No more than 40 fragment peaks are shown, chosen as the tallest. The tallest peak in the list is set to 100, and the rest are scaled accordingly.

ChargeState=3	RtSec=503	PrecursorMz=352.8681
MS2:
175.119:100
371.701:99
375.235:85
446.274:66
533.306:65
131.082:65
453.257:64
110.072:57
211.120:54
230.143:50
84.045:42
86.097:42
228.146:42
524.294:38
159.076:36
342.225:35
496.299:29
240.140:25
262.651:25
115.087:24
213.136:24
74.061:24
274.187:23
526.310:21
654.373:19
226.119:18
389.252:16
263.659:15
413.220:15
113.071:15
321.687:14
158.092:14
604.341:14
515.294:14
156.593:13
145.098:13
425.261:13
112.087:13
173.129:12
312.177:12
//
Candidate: ARPQASATVR
Probability correct: 0.99
Mods: none
Error: -1.1 ppm
Matched intensity: 62%
Backbone bonds with an ion: 7 of 9
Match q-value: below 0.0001
Taxon: Frankia alni
Residues whose order the peaks leave open: A1-R2, P3-Q4
Interpreted peaks: 175.12 y1; 274.19 y2; 375.24 y3; 446.27 y4; 533.31 y5; 604.34 y6; 228.15 b2; 453.26 b4; 524.29 b5; 262.65 b5++; 158.09 y1-NH3; 515.29 y5-H2O; 211.12 b2-NH3; 425.26 a4; 496.30 a5; 131.08 int(AS-CO); 159.08 int(AS); 226.12 int(PQ); 74.06 imm. T; 84.05 imm. Q-NH3; 112.09 imm. R-NH3

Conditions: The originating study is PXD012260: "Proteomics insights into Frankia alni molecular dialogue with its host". The sample derives from Frankia alni ACN14a. Experimental condition: strain: ACN14a. enzyme=trypsin. MS used: Q Exactive.